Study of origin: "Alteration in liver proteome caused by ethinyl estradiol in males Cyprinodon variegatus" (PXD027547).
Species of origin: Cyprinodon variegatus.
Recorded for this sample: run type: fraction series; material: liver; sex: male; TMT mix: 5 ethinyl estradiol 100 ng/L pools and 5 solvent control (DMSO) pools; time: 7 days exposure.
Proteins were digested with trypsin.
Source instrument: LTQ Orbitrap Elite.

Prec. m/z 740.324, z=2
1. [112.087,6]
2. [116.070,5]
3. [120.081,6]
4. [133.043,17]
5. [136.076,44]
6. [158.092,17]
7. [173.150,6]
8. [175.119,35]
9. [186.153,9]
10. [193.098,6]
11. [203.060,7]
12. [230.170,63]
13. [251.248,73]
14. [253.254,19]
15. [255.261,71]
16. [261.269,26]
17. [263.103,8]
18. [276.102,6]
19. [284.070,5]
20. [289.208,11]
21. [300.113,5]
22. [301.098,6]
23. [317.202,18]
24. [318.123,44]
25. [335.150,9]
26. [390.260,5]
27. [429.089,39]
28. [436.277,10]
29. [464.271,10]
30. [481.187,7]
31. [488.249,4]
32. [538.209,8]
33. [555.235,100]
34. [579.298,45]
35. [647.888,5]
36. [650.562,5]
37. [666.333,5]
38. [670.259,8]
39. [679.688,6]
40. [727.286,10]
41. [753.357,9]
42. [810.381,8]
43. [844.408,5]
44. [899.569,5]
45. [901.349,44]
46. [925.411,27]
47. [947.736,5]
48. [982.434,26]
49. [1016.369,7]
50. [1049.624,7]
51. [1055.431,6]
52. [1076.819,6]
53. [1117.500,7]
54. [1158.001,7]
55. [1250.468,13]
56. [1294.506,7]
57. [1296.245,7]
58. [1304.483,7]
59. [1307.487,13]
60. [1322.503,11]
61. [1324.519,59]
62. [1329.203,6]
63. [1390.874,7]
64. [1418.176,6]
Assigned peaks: y4 = 555.235; tag ion = 230.170; b3 = 579.298; y2-NH3 = 318.123; y8 = 901.349; imm. Y = 136.076; y1 = 175.119; b7 = 925.411; b8 = 982.434; b1 = 317.202; imm. C(cam) = 133.043; y1-NH3 = 158.092; a1 = 289.208; a2 = 436.277; b2 = 464.271; y6 = 727.286; y2 = 335.150; b5 = 753.357; int. FD = 263.103; b6 = 810.381; y4-NH3 = 538.209; y5 = 670.259; y3-NH3 = 481.187; y9 = 1016.369; imm. F = 120.081; imm. R-NH3 = 112.087; b4 = 666.333
Sequence: [+229.1629]-SFDSSGN[+0.9840]GYC[+57.0215]R
Confidence: 99%
Modifications: a TMT 6/10/11-plex tag on the N-terminus, deamidation on N7 and carbamidomethylation on C10 | Molecular formula: C58[13C]4H91N16[15N]O23S | Calculated mass: 1478.6299 Da | Backbone bonds with an ion: 10 of 10 | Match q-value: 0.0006 | Measured neutral mass: 1478.633 Da | Order not shown by the fragments: none